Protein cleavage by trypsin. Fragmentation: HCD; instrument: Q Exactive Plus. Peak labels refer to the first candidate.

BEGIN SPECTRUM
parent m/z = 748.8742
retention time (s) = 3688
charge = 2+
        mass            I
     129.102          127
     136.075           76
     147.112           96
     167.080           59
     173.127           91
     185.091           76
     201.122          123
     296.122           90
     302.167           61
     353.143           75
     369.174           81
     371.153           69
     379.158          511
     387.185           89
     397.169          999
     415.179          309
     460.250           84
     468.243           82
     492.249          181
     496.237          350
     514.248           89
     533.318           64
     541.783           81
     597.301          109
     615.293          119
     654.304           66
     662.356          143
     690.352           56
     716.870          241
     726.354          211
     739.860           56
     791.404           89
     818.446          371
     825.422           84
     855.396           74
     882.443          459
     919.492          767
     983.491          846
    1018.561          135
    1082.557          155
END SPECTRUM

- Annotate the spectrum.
  129.102 y(1)-H2O+
147.112 y(1)+
173.127 int(TV-CO)
185.091 a(2)+
201.122 int(TV)
296.122 b(3)-H2O+
302.167 int(TTV)
387.185 a(4)+
397.169 b(4)-H2O+
415.179 b(4)+
460.250 y(8)-CH4SO++
492.249 y(8)++
496.237 b(5)-H2O+
514.248 b(5)+
533.318 y(4)-CH4SO+
541.783 y(9)++
615.293 b(6)+
654.304 b(7)-H2O+
662.356 y(5)-CH4SO+
716.870 precursor-CH4SO++
726.354 y(5)+
739.860 precursor-H2O++
818.446 y(7)-CH4SO+
825.422 y(6)+
882.443 y(7)+
919.492 y(8)-CH4SO+
983.491 y(8)+
1018.561 y(9)-CH4SO+
1082.557 y(9)+

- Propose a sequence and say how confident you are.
  1. (pyro)-QTTTVTGVEM(ox)FRK (confidence 0.99)

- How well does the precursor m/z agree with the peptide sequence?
  Error -0.2 ppm vs. calculated m/z 748.8743.

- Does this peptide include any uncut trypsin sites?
  Uncut after R12; total 1.

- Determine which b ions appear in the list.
  b4, b5 and b6.

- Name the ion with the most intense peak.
  At m/z 397.169 the ion is b(4)-H2O+, which denotes the first 4 residues (QTTT), charge 1+ after loss of water.